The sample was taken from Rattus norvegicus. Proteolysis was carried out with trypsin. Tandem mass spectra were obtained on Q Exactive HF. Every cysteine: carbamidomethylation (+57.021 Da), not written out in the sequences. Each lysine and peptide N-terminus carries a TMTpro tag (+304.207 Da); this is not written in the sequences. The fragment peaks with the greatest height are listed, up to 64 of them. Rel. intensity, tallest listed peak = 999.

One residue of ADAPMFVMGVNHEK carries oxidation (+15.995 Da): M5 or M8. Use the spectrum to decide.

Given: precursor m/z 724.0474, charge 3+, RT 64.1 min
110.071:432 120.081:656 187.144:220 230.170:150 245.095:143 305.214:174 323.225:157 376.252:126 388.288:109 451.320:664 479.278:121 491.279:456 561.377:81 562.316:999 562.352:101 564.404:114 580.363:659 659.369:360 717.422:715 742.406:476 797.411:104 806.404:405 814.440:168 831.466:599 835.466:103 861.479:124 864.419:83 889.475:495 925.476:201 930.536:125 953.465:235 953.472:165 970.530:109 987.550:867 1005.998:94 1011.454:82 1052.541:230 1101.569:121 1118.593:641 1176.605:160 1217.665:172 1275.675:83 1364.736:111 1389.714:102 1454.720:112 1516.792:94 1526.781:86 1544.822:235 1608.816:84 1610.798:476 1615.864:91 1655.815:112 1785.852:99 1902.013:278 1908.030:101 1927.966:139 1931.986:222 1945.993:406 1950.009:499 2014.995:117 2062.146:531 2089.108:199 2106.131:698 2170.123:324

The modification is assigned to M5: ADAPM[Oxidation]FVMGVNHEK. Modification at M5 explains b5 at 806.404, b7 at 1052.541 and y7 at 1118.593; modification at M8 does not.

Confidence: very strong
Fragment annotation: b3 = 562.316, y6 = 987.550, y3 = 717.422, y1 = 451.320, y2 = 580.363, Imm-F = 120.081, y7 = 1118.593, y4 = 831.466, b6-CH4SO = 889.475, b5-CH4SO = 742.406, b2 = 491.279, Imm-H = 110.071, b5 = 806.404, b4 = 659.369, parent = 2170.123, y11-CH4SO = 1544.822, b7 = 1052.541, a6 = 925.476, intact tag = 305.214, y8 = 1217.665, y4-NH3 = 814.440, b6 = 953.472, b9-CH4SO = 1176.605, int. PM[Oxidation] = 245.095, b1 = 376.252, y5 = 930.536, y7-NH3 = 1101.569, b13-CH4SO = 1655.815, y9 = 1364.736, y6-NH3 = 970.530, b11-CH4SO = 1389.714, y2-H2O = 562.352, y12-CH4SO = 1615.864, b12-CH4SO = 1526.781, y11 = 1608.816, b10-CH4SO = 1275.675